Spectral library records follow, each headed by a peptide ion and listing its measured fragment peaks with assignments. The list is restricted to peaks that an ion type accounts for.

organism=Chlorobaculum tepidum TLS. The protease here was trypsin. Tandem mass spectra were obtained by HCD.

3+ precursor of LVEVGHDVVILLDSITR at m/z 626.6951
185.165 <34%> a2
199.180 <17%> IL-CO internal
213.160 <14%> b2
227.175 <11%> IL internal
229.118 <7%> VE internal
259.140 <8%> y2-NH3
276.166 <6%> y2
342.203 <6%> b3
375.693 <5%> b7++
389.251 <7%> y3
409.183 <7%> VGHD internal
476.283 <55%> y4
573.297 <5%> y5-H2O
591.310 <94%> y5
635.352 <5%> b6
704.394 <96%> y6
750.378 <23%> b7
817.478 <68%> y7
821.452 <7%> a8
824.460 <6%> y15-H2O++
831.437 <5%> b8-H2O
849.447 <64%> b8
920.521 <8%> a9
930.562 <30%> y8
948.516 <100%> b9
1029.632 <12%> y9
1061.599 <58%> b10
1128.701 <7%> y10
1174.685 <12%> b11
1243.729 <11%> y11
Match probability: 99%

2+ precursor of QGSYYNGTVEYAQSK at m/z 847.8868
186.087 <36%> b2
216.134 <21%> y2-H2O
234.145 <59%> y2
255.108 <39%> b3-H2O
273.120 <41%> b3
344.192 <37%> y3-H2O
345.176 <41%> y3-NH3
362.205 <31%> y3
418.173 <46%> b4-H2O
419.155 <35%> b4-NH3
433.240 <100%> y4
596.305 <70%> y5
725.346 <46%> y6
824.415 <36%> y7
982.484 <67%> y9
1081.454 <34%> b10-H2O
1096.526 <65%> y10
Match probability: 99%